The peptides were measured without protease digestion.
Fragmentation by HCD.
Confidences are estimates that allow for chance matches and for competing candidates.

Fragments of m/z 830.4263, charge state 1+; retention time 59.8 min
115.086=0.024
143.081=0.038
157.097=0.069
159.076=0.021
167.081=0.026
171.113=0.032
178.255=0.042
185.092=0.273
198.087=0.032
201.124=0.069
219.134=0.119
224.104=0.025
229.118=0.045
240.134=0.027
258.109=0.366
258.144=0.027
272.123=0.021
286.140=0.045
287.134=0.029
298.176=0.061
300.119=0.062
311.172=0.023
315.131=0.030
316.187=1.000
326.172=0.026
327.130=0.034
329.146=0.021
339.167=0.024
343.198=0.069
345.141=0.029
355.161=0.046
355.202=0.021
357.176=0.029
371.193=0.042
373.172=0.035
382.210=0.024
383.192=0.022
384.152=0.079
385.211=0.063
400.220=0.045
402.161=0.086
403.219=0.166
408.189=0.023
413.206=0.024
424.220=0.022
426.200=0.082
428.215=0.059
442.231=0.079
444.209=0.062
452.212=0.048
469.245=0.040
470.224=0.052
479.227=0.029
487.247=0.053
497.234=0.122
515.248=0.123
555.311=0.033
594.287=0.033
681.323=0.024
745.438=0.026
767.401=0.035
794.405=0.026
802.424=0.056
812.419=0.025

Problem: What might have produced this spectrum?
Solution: AADLGSPSL
Posterior probability: 99%

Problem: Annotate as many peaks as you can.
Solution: 316.19 -> y3, 258.11 -> b3, 185.09 -> SP internal, 403.22 -> y4, 515.25 -> b6, 497.23 -> b6-H2O, 219.13 -> y2, 442.23 -> y5-H2O, 201.12 -> y2-H2O, 343.20 -> a4, 157.10 -> SP-CO internal, 385.21 -> y4-H2O, 298.18 -> y3-H2O, 428.22 -> b5, 286.14 -> DLG internal, 400.22 -> a5, 229.12 -> DL internal, 371.19 -> b4, 143.08 -> b2, 373.17 -> DLGS internal, 594.29 -> b7-H2O, 555.31 -> y6-H2O, 171.11 -> LG internal, 357.18 -> ADLG internal, 258.14 -> LGS internal, 240.13 -> LGS-H2O internal, 167.08 -> SP-H2O internal, 812.42 -> precursor-H2O, 681.32 -> b8-H2O, 115.09 -> a2, 329.15 -> GSPS internal, 272.12 -> SPS internal